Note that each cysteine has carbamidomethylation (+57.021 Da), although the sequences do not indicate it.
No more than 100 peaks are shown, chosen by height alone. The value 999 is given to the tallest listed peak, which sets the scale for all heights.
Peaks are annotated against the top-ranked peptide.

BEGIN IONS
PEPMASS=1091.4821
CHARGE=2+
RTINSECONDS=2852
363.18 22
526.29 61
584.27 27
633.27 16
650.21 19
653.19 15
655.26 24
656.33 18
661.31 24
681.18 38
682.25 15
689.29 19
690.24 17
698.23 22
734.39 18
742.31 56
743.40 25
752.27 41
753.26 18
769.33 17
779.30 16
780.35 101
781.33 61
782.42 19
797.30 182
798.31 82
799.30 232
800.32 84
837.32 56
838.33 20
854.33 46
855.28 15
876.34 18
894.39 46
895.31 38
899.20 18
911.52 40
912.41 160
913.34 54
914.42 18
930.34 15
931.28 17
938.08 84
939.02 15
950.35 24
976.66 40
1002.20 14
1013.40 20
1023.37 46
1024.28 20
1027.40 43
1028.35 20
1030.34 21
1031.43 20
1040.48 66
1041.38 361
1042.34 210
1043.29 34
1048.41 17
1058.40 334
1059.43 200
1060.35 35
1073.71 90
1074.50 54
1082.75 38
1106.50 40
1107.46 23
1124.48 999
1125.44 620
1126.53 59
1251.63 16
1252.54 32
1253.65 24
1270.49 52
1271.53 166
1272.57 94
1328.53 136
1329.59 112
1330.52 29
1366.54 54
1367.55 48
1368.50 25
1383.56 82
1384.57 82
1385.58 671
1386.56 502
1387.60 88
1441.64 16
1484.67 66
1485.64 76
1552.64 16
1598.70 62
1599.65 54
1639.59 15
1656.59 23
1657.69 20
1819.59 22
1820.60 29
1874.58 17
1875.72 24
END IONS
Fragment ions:
363.18  y3+
526.29  y4+
584.27  b4+
655.26  y5+
681.18  b5-NH3+
682.25  b5-NH3+ 13C
698.23  b5+
742.31  y6+
743.40  y6+ 13C
779.30  b6-H2O+
780.35  b6-NH3+
797.30  b6+
798.31  b6+ 13C
799.30  y7+
800.32  y7+ 13C
837.32  b7-NH3+
838.33  b7-NH3+ 13C
854.33  b7+
855.28  b7+ 13C
912.41  y8+
913.34  y8+ 13C
938.08  y17++
1027.40  y9+
1028.35  y9+ 13C
1040.48  b9-H2O+
1041.38  b9-NH3+
1042.34  b9-NH3+ 13C
1058.40  b9+
1059.43  b9+ 13C
1106.50  y10-H2O+
1124.48  y10+
1125.44  y10+ 13C
1252.54  b11-H2O+
1253.65  b11-H2O+ 13C
1270.49  b11+
1271.53  y11+
1272.57  y11+ 13C
1328.53  y12+
1329.59  y12+ 13C
1366.54  b12-NH3+
1383.56  b12+
1384.57  b12+ 13C
1385.58  y13+
1386.56  y13+ 13C
1484.67  y14+
1485.64  y14+ 13C
1598.70  y15+
1599.65  y15+ 13C
1656.59  b15+
1657.69  b15+ 13C
1819.59  b16+
1820.60  b16+ 13C
Likeliest peptide: FCFENVGGFPDLGSEYSTR [almost certain]
Molecular formula: C97H136N24O32S
Mass error: +1.1 ppm
Intensity explained: 83%
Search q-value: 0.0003
Observed mass: 2180.950 Da

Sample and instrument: Experimental condition: run type: standard; material: synthetic tryptic peptide pool. The measurements used Orbitrap Fusion ETD as the mass spectrometer and CID for fragmentation. Fragment tolerance: 0.5 m/z. No biological sample was used; the peptides were synthesised.